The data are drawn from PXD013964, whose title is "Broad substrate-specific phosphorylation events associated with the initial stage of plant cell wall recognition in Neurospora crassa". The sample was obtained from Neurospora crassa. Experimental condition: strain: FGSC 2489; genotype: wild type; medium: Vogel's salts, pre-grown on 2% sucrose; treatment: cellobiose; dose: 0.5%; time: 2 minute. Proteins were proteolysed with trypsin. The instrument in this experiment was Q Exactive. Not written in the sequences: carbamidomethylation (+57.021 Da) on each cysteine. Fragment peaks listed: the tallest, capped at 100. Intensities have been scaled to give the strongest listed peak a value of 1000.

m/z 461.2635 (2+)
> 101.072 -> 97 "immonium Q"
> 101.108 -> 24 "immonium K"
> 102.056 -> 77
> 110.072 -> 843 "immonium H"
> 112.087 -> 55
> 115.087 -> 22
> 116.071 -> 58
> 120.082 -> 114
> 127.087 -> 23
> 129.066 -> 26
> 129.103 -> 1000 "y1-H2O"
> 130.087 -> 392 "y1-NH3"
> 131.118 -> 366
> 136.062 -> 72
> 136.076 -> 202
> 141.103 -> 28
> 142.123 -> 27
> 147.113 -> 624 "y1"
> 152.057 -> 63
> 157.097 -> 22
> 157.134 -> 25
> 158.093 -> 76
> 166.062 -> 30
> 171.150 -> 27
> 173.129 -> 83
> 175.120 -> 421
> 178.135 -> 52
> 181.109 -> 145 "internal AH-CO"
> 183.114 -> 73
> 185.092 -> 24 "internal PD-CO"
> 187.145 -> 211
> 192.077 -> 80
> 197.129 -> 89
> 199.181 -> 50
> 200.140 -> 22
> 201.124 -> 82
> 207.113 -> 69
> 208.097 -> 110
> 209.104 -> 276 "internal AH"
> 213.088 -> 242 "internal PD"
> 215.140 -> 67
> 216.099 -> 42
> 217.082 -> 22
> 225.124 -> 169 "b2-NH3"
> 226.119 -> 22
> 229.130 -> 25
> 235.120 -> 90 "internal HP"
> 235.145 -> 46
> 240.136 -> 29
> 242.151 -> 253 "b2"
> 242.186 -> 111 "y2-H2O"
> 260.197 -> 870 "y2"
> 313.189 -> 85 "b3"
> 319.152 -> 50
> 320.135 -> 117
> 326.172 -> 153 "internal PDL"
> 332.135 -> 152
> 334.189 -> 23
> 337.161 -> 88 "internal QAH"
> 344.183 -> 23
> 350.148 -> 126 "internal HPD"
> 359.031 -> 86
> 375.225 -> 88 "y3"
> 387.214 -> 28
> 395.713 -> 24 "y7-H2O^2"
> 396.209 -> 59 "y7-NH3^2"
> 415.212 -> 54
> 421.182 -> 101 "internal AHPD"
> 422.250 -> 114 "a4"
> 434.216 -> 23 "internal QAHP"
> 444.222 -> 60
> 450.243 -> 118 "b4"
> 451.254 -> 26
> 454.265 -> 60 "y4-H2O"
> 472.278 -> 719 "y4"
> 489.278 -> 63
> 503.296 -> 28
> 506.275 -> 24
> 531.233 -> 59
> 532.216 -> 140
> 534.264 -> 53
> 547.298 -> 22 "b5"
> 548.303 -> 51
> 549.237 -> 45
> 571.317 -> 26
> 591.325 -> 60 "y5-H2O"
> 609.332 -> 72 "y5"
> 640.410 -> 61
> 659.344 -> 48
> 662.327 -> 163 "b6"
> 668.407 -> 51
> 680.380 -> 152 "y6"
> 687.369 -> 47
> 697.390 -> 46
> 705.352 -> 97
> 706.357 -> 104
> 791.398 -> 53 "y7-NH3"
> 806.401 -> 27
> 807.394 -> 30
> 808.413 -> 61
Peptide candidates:
#1 LQAHPDLK (99%)
PTMs: none
Calculated monoisotopic mass: 920.5080 Da
Share of listed intensity explained: 62%
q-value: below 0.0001
Organism: Neurospora crassa